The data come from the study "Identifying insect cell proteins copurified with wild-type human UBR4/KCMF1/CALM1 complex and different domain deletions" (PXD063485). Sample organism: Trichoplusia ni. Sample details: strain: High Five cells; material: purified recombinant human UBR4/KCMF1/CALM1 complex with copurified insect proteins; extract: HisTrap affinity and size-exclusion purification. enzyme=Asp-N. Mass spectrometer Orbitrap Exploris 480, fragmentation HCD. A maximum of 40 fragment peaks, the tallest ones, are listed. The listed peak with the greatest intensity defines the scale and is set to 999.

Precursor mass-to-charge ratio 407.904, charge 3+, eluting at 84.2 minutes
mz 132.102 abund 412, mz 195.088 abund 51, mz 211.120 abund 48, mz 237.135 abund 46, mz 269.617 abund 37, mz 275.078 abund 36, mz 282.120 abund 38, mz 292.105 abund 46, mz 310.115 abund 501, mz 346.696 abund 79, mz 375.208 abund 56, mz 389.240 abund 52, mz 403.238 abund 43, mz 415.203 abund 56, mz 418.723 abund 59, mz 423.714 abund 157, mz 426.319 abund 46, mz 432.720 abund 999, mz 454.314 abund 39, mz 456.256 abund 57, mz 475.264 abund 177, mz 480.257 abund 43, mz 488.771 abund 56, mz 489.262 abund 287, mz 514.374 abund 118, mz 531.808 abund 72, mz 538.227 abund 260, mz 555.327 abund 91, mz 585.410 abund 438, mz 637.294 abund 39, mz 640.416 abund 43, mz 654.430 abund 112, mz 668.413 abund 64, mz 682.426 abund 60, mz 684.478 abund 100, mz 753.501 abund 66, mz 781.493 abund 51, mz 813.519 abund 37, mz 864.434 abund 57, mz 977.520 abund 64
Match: DGHVEVARLLL (prob. 99%)
PTMs: none
Chemical formula: C54H92N16O16
Theoretical neutral mass: 1220.6877 Da
Bond coverage: 8 of 10
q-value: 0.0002
Source protein: Ankyrin repeat domain-containing protein 17 isoform X1 (LOC113496677, A0A7E5VUF2)
Residues: 406-416
Species: Trichoplusia ni
Precursor neutral mass: 1220.690 Da
Interpreted peaks: y1 132.102, y4 514.374, y5 585.410, y6 684.478, y7 813.519, b3 310.115, b5 538.227, b5++ 269.617, b6 637.294, b8 864.434, b8++ 432.720, b9 977.520, b9++ 489.262, b3-H2O 292.105, b8-H2O++ 423.714, b9-H2O++ 480.257, a3 282.120, int GH 195.088, int HV 237.135, int ARLL 454.314, int EVAR 456.256